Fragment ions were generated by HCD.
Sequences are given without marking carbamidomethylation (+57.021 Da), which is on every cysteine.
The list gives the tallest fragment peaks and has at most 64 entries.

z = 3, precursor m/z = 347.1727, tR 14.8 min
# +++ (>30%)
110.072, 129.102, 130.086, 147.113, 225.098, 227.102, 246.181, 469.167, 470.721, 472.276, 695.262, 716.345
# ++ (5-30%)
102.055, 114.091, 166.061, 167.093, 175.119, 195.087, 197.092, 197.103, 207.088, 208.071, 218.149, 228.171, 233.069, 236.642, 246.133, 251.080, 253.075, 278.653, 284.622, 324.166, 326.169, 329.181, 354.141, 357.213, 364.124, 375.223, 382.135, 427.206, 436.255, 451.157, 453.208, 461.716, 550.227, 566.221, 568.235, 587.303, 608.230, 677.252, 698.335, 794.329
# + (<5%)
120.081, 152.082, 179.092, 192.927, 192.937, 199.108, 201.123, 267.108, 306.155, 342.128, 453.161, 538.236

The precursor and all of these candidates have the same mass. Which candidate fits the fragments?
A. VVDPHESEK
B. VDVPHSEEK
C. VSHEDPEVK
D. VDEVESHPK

Choice C (VSHEDPEVK). Matched fragment ions of the b and y series: 2 for A, 2 for B, 14 for C and 2 for D.

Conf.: 99%
Assignments:
102.055  imm(E)
110.072  imm(H)
129.102  y(1)-H2O
130.086  y(1)-NH3
147.113  y(1)
197.103  internal-SH-CO
199.108  internal-PE-CO
207.088  internal-SH-H2O
225.098  internal-SH
227.102  internal-PE
228.171  y(2)-H2O
236.642  y(4)++
246.181  y(2)
267.108  internal-HE
284.622  b(5)++
306.155  b(3)-H2O
324.166  b(3)
326.169  internal-PEV
342.128  internal-EDP
354.141  internal-SHE
357.213  y(3)-H2O
364.124  internal-HED-H2O
375.223  y(3)
382.135  internal-HED
427.206  y(7)++
453.208  b(4)
461.716  y(8)-H2O++
469.167  internal-SHED
470.721  y(8)++
472.276  y(4)
550.227  b(5)-H2O
568.235  b(5)
587.303  y(5)
698.335  y(6)-H2O
716.345  y(6)
794.329  b(7)